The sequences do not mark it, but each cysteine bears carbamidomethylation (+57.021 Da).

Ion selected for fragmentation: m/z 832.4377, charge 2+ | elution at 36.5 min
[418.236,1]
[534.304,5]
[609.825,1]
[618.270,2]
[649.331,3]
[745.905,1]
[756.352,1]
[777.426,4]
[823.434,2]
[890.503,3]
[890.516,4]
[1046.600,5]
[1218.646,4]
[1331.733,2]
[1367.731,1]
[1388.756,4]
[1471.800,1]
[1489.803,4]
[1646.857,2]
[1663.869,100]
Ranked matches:
* SSTGLGDGVIKDYVPR: very strong
Modifications: none | Formula: C72H118N20O25 | Calculated mass: 1662.8577 Da | Precursor error: +1.9 ppm | Intensity explained: 94% | Cleavages seen: 9 of 15 | Measured neutral mass: 1662.861 Da | Order taken from the database: G6-D7, G8-V9, Y13-R16
Assignments:
precursor 1663.87
y4 534.30
y9 1046.60
y11 1218.65
y13 1388.76
y6 777.43
y14 1489.80
y5 649.33
y7 890.50
b7 618.27
y12 1331.73
precursor-H2O²⁺ 823.43
y11²⁺ 609.83
y14-H2O 1471.80
b9-H2O 756.35

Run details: The sample material stems from Chryseobacterium nematophagum. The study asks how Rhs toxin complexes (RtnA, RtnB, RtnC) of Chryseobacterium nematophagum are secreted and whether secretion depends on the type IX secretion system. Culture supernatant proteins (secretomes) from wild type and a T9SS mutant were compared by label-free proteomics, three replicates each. The sample: material: culture supernatant (secreted proteins); genotype: wild type; time: overnight culture; extract: TCA precipitation. Protease: trypsin. Instrument used: timsTOF HT.